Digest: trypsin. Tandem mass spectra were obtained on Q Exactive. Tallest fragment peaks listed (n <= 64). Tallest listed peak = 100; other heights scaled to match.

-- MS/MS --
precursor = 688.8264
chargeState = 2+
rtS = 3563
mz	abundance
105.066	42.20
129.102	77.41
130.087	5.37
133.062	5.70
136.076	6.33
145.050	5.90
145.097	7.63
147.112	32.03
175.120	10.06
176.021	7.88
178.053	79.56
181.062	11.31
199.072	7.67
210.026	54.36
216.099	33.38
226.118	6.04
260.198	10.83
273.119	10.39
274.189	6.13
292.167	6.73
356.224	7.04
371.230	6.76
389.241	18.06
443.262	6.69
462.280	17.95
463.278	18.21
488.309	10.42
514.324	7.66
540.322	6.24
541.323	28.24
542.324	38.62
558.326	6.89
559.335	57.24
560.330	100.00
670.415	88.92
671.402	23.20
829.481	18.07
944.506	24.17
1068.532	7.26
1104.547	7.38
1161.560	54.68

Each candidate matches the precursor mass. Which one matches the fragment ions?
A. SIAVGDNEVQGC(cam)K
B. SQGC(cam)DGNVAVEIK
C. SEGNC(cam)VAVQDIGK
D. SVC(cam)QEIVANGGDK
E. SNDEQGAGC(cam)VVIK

Answer B: SQGC(cam)DGNVAVEIK.

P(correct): 0.99
Peak identities: 129.102 -> y1-H2O; 1161.560 -> y11; 542.324 -> y5-NH3; 216.099 -> b2; 147.112 -> y1; 944.506 -> y9; 829.481 -> y8; 389.241 -> y3; 260.198 -> y2; 488.309 -> y4; 273.119 -> b3; 199.072 -> b2-NH3; 1104.547 -> y10; 371.230 -> y3-H2O; 130.087 -> y1-NH3